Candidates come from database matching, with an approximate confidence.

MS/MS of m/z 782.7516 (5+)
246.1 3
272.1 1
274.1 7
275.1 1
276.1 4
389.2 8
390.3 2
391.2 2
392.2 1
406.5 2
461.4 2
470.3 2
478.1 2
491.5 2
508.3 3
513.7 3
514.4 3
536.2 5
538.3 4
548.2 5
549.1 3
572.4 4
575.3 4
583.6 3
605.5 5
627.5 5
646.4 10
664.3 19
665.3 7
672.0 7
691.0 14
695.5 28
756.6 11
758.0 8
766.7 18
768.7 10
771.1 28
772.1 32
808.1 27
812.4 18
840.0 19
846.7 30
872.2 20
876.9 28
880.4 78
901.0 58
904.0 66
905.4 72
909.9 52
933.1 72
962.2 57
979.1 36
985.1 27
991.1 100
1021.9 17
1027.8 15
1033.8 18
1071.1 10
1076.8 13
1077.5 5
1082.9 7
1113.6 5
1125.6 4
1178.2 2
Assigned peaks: 461.4 y4, 808.1 y20^3, 846.7 y21^3, 880.4 y22^3, 904.0 y23^3, 933.1 y24^3, 991.1 y26^3, 1033.8 y27^3, 274.1 b2, 389.2 b3, 536.2 b4, 664.3 b6, 1113.6 b10, 572.4 y5-18, 575.3 b5-18, 646.4 b6-18, 246.1 a2, 665.3 b6 isotope
Peptide call: SWDFGAFQSSSATDSSMEEIFQHLMAYHQEASKR picked at isotope +1 [strong]
Mods: none | Molecular formula: C170H246N46O57S2 | Matched intensity: 41% | From protein: Interferon-induced GTP-binding protein Mx1 (MX1, P20591) | Protein positions: 558-591 | Measured neutral mass: 3908.722 Da (M+1 peak)

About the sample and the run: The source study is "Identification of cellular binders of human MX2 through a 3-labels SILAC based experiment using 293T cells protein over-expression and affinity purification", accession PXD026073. The sample comes from Homo sapiens. Recorded for this sample: strain: 293T; material: cell lysate; extract: streptavidin affinity purification. Digestion was done with trypsin. Measurements were performed with LTQ Orbitrap Velos as the instrument. Fragment tolerance: 0.5 m/z.